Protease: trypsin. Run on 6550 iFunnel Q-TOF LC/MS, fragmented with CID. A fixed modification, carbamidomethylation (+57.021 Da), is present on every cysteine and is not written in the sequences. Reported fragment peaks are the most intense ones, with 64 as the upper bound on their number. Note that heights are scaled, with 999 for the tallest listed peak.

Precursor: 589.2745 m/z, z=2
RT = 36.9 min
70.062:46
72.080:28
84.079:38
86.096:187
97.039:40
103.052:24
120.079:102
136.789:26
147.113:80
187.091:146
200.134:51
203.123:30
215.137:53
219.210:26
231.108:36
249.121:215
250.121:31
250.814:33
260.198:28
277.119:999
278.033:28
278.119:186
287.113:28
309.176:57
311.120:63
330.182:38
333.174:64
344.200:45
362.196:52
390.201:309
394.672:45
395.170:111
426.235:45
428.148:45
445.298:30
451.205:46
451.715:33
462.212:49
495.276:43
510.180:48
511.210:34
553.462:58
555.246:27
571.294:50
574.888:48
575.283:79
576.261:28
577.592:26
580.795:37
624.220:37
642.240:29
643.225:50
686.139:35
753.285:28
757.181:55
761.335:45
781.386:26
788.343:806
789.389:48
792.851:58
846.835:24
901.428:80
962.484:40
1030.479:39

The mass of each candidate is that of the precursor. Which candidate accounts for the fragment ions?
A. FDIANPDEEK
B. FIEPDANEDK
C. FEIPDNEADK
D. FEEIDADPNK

Option C. b and y ion matches: 2 for A, 6 for B, 10 for C and 4 for D.

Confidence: 0.99
Assignments: 147.113 is y1, 333.174 is y3, 462.212 is y4, 576.261 is y5, 788.343 is y7, 394.672 is y7++, 901.428 is y8, 1030.479 is y9, 277.119 is b2, 390.201 is b3, 249.121 is a2, 642.240 is internal PDNEAD, 70.062 is immonium P, 86.096 is immonium L/I, 120.079 is immonium F